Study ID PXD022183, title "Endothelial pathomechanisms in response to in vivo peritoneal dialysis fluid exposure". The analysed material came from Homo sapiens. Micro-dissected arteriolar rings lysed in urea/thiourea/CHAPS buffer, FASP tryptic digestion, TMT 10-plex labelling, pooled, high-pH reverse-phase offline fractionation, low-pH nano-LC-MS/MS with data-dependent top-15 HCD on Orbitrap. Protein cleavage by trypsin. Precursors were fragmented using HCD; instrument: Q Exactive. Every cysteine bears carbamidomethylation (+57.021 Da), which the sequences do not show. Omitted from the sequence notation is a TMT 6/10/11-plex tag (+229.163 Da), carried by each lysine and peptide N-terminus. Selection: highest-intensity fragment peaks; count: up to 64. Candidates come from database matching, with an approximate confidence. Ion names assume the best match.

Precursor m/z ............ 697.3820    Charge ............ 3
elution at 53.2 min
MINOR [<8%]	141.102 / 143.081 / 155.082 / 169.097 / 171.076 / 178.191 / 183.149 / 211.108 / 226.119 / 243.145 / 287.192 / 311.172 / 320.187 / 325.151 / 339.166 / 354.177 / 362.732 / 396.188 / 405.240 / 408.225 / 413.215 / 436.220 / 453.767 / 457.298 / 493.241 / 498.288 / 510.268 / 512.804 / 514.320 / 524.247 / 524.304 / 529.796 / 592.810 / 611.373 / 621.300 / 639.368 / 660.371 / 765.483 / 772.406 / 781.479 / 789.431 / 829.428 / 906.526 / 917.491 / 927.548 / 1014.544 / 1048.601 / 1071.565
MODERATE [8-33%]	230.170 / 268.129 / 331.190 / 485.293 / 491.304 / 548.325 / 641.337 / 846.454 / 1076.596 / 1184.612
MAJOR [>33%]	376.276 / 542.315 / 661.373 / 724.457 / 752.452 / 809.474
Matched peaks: 141.102 internal-PA-CO, 143.081 internal-P(ox)G-CO, 155.082 internal-GP, 169.097 internal-PA, 171.076 internal-P(ox)G, 211.108 internal-PP(ox), 226.119 internal-GPA, 230.170 intact tag, 268.129 internal-GPP(ox), 287.192 b1, 325.151 internal-GPP(ox)G, 331.190 y4++, 339.166 internal-P(ox)GPA, 354.177 internal-PAGQ, 376.276 y1, 396.188 internal-P(ox)GPAG, 436.220 internal-PP(ox)GPA, 457.298 a3, 485.293 b3, 491.304 y2, 493.241 internal-PP(ox)GPAG, 514.320 a4, 524.247 internal-P(ox)GPAGQ, 524.304 b4-H2O, 542.315 b4, 548.325 y3, 592.810 y10++, 611.373 a5, 639.368 b5, 641.337 y11++, 661.373 y4, 724.457 a6, 752.452 b6, 772.406 y5-NH3, 781.479 a7, 789.431 y5, 809.474 b7, 829.428 y6-NH3, 846.454 y6, 906.526 b8, 917.491 y7, 1014.544 y8, 1048.601 a10, 1071.565 y9, 1076.596 b10, 1184.612 y10
ID: GPTGPIGPP(ox)GPAGQP(ox)GDK (prob. 0.90)
Modified residues: oxidation on P9 and oxidation on P15
Monoisotopic mass: 2089.1210 Da
Bond coverage: 16 of 17
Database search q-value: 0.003
Protein match: Collagen alpha-1(III) chain (COL3A1, P02461)
Protein positions: 762-779
Protein's organism: Homo sapiens